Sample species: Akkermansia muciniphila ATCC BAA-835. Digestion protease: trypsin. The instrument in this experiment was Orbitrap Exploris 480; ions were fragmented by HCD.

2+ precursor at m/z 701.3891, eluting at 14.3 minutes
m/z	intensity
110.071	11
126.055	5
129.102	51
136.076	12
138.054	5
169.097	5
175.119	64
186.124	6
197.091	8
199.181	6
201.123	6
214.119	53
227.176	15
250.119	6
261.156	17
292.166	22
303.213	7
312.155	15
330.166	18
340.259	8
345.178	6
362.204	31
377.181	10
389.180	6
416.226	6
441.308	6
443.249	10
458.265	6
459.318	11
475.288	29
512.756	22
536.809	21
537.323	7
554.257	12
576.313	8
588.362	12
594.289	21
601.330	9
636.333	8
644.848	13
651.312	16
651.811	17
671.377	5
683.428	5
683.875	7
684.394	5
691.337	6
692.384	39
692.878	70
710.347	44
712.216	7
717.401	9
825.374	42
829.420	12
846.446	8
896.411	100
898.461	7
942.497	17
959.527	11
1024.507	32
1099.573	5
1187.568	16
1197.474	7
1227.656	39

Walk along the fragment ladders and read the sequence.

In neutral form, the 2+ precursor at m/z 701.3891 has a mass of 1400.764 Da.

y ladder as read from the C-terminus, with water plus a proton (19.018) as the base:
y1 175.119: +156.101 = R
y2 303.213: +128.094 = K
y3 459.318: +156.105 = R
y4 588.362: +129.044 = E
y5 717.401: +129.039 = E
y6 846.446: +129.045 = E
y7 959.527: +113.081 = L/I
Whole peptide (MH+) minus the last y ion: 442.24 = an open gap

b series (read from the N-terminus; start 1.007, a proton):
b2 201.123: +200.116 = maybe L/I + S, or T + V; order not shown
b3 330.166: +129.043 = E
b4 443.249: +113.083 = L/I
b(n) 1099.573: +656.324 = an open gap
b(n) 1227.656: +128.083 = K
From: last b ion; to: whole peptide (MH+ - H2O); difference: 156.10 = R

What the steps support is [200.116]ELLEEERKR; they leave the rest open. L is written for L/I.

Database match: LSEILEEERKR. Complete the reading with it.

- LS: calculated 200.116, observed 200.116
The whole peptide comes to 1400.762 Da, against 1400.764 measured.

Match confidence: very strong
Peak identities: 692.88 prec-NH3 2+, 175.12 y1, 1227.66 b10, 692.38 prec-H2O 2+, 536.81 y8 2+, 330.17 b3, 942.50 y7-NH3, 312.16 b3-H2O, 644.85 y10 2+, 829.42 y6-NH3, 588.36 y4, 459.32 y3, 959.53 y7, 443.25 b4, 601.33 y9 2+, 717.40 y5, 636.33 y10-NH3 2+, 846.45 y6, 303.21 y2, 201.12 b2, 1099.57 b9
Likely also present: VNYKADGVTYDR (2+), giving 214.12 b2, 377.18 b3, 554.26 y4, 576.31 b5, 691.34 b6, 710.35 y6, 825.37 y7, 896.41 y8, 1024.51 y9, 1187.57 y10